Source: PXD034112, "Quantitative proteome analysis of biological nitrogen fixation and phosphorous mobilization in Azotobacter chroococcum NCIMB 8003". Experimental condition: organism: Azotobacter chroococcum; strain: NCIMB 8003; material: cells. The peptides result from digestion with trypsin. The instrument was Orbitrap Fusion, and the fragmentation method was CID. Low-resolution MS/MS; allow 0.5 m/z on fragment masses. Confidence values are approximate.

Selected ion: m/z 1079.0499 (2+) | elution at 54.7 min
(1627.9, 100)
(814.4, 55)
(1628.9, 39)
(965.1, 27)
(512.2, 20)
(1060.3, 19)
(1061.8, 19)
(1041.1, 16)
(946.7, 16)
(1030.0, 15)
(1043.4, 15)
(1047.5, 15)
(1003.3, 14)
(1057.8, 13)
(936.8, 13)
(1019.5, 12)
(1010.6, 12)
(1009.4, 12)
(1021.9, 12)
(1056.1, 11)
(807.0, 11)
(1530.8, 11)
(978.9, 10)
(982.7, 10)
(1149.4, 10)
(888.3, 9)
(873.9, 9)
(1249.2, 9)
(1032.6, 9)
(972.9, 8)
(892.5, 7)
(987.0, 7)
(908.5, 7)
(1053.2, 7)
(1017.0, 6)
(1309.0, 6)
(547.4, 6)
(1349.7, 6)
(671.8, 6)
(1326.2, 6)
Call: AAGSATAPPALTEGTSNLGPMSR
Match confidence: 0.90
Lower-ranked matches: none
Modified residues: none; Chemical formula: C89H149N27O33S; Precursor mass error: +14.9 ppm; Specificity: one end was not made by the enzyme
Ion assignments: y5 at 547.4, y10 at 1019.5, y15 at 1530.8, y16 at 1627.9, y16(2+) at 814.4, b11 at 908.5, b12 at 1009.4, b7-18 at 512.2, y16 isotope at 1628.9